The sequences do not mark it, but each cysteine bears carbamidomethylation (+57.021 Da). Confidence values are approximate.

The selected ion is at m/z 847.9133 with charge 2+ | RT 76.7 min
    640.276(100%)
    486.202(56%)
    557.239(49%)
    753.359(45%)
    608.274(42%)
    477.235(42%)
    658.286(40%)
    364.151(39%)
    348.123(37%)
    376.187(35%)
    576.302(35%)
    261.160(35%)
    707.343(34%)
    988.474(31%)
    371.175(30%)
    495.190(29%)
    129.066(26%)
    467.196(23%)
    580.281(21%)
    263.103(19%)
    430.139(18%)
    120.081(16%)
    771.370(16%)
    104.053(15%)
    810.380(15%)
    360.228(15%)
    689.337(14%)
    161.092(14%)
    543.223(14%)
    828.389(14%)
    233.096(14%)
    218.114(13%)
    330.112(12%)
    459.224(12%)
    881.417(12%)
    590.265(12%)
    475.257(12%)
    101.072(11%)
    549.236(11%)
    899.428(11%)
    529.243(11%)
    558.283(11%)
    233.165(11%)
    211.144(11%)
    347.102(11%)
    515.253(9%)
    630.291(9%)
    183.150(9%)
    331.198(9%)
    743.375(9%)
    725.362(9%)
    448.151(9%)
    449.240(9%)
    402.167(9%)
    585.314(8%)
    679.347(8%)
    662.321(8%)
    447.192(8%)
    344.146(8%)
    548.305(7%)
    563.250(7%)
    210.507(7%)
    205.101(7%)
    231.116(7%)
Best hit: MTDFLVPLCDATIGAA (confidence 0.99)
Mods: only the fixed ones
Chemical formula: C74H119N17O24S2
Cleavages seen: 8 of 15
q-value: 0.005
Source protein: Talin-2-like (LOC116304195, A0A6P8IU60)
Location: 1755-1770
Termini: one end was not made by the enzyme
Fragment annotation:
104.053	imm M
120.081	imm F
161.092	y2
205.101	a2
218.114	y3
233.096	b2
330.112	b3-H2O
331.198	y4
347.102	internal-CDA
348.123	b3
360.228	internal-FLV
364.151	internal-TDF
371.175	internal-PLC
376.187	internal-DFL
448.151	internal-CDAT
467.196	a4
475.257	internal-DFLV
477.235	internal-TDFL
486.202	internal-PLCD
495.190	b4
557.239	internal-PLCDA
580.281	a5
590.265	b5-H2O
608.274	b5
658.286	internal-PLCDAT
679.347	a6
689.337	b6-H2O
707.343	b6
988.474	y10

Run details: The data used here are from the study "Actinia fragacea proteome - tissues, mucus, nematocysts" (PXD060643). Sample origin: Actinia fragacea. Cleaved with trypsin. Mass spectrometer: Q Exactive HF. Fragmentation method: HCD.